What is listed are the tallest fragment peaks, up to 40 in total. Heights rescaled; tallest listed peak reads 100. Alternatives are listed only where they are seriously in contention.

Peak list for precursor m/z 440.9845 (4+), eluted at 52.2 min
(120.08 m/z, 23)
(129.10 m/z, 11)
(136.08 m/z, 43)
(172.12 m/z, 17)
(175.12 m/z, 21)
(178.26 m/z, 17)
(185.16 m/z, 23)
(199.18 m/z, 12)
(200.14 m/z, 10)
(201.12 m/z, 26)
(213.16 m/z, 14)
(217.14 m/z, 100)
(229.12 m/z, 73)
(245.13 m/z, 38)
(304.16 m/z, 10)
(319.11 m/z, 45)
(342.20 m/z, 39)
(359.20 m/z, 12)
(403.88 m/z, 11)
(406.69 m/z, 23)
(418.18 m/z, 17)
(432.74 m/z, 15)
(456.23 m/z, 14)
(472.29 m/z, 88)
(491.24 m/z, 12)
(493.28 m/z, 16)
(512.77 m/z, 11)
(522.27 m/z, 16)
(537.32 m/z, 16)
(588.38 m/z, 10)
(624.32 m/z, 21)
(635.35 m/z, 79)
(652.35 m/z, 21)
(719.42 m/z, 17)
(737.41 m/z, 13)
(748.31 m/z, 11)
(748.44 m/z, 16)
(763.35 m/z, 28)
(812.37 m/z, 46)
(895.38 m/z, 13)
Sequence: LLHEMILVC[Carbamidomethyl]DAYRK
Assignment confidence: 0.90
Formula: C78H129N21O21S2
Calculated mass: 1759.9113 Da
Precursor mass error: -1.4 ppm
Cleavages seen: 6 of 13
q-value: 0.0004
Source protein: Coatomer subunit beta (Copb1, Q9JIF7)
Marked peaks:
(120.08 m/z, 23) (unassigned)
(129.10 m/z, 11) (y1-H2O)
(136.08 m/z, 43) (Y immonium)
(172.12 m/z, 17) (unassigned)
(175.12 m/z, 21) (unassigned)
(178.26 m/z, 17) (unassigned)
(185.16 m/z, 23) (unassigned)
(199.18 m/z, 12) (a2)
(200.14 m/z, 10) (unassigned)
(201.12 m/z, 26) (unassigned)
(213.16 m/z, 14) (unassigned)
(217.14 m/z, 100) (unassigned)
(229.12 m/z, 73) (unassigned)
(245.13 m/z, 38) (unassigned)
(304.16 m/z, 10) (unassigned)
(319.11 m/z, 45) (unassigned)
(342.20 m/z, 39) (unassigned)
(359.20 m/z, 12) (unassigned)
(403.88 m/z, 11) (unassigned)
(406.69 m/z, 23) (y6^2)
(418.18 m/z, 17) (unassigned)
(432.74 m/z, 15) (unassigned)
(456.23 m/z, 14) (y7^2)
(472.29 m/z, 88) (unassigned)
(491.24 m/z, 12) (unassigned)
(493.28 m/z, 16) (b4)
(512.77 m/z, 11) (y8^2)
(522.27 m/z, 16) (unassigned)
(537.32 m/z, 16) (y4)
(588.38 m/z, 10) (unassigned)
(624.32 m/z, 21) (b5)
(635.35 m/z, 79) (unassigned)
(652.35 m/z, 21) (unassigned)
(719.42 m/z, 17) (unassigned)
(737.41 m/z, 13) (b6)
(748.31 m/z, 11) (unassigned)
(748.44 m/z, 16) (unassigned)
(763.35 m/z, 28) (unassigned)
(812.37 m/z, 46) (y6)
(895.38 m/z, 13) (unassigned)

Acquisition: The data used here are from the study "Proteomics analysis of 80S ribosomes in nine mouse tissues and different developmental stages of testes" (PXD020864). The sample was obtained from Mus musculus. The sample: material: kidney; time: adult; extract: 80S ribosome (monosome) proteins. The protease here was trypsin. For these measurements the instrument was Orbitrap Fusion Lumos and fragmentation was done by HCD.